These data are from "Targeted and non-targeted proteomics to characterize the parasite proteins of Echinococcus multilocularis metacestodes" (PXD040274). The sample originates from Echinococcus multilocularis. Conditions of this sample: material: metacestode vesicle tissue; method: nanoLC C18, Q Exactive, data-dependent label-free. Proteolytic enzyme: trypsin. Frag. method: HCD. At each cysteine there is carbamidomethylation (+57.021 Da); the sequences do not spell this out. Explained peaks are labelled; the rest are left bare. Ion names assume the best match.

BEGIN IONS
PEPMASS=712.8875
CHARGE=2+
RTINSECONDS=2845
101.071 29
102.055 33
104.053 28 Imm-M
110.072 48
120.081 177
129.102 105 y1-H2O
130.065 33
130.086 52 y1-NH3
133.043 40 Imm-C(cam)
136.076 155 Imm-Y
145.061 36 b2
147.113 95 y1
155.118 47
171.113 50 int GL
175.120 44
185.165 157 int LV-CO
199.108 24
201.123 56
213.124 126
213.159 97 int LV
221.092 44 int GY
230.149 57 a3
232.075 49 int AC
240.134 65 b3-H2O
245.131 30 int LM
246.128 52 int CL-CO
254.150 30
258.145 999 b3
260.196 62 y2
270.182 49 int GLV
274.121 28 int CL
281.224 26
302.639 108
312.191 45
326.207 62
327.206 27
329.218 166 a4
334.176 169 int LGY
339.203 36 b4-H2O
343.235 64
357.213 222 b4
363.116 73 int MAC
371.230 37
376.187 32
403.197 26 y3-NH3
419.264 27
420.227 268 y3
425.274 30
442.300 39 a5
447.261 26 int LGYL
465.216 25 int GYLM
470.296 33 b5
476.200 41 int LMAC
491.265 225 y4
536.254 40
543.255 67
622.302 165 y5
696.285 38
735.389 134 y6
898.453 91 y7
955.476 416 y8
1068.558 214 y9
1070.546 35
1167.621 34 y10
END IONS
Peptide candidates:
1. SGLVLGYLMACLK: 99%
Mods: only the fixed ones; Theoretical neutral mass: 1423.7567 Da; Precursor error: +2.6 ppm; Backbone bonds with an ion: 11 of 12; Organism: Echinococcus multilocularis